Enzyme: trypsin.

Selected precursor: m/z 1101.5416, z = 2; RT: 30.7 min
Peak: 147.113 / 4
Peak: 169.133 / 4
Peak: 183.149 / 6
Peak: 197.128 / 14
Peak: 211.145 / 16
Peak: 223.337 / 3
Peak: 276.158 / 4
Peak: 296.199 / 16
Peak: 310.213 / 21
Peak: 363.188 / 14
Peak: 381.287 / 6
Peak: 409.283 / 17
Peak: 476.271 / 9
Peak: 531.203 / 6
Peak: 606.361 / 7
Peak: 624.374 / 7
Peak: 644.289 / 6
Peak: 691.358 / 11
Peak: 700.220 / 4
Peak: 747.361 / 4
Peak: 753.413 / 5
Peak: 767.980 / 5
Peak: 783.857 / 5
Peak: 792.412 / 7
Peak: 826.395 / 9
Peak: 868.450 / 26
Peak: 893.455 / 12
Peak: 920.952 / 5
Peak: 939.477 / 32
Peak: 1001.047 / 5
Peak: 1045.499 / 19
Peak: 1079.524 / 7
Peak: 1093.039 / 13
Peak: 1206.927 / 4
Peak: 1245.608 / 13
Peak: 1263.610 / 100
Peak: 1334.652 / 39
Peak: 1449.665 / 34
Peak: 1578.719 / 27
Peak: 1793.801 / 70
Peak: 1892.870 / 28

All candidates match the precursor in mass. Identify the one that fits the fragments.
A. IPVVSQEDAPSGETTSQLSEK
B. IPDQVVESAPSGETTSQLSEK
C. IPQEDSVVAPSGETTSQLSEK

Candidate A.

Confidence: firm, 99%
Ions assigned: {"y1+": 147.113, "y2+": 276.158, "y3+": 363.188, "y4+": 476.271, "y6+": 691.358, "y7+": 792.412, "y8+": 893.455, "y10+": 1079.524, "y12+": 1263.610, "y13+": 1334.652, "y14+": 1449.665, "y15+": 1578.719, "y17+": 1793.801, "y18+": 1892.870, "b2+": 211.145, "b3+": 310.213, "b4+": 409.283, "b6+": 624.374, "b7+": 753.413, "b8+": 868.450, "b9+": 939.477, "y12-H2O+": 1245.608, "b6-H2O+": 606.361, "a2+": 183.149, "a4+": 381.287, "p-NH3++": 1093.039, "int PV-CO": 169.133, "int PV": 197.128, "int PVV": 296.199}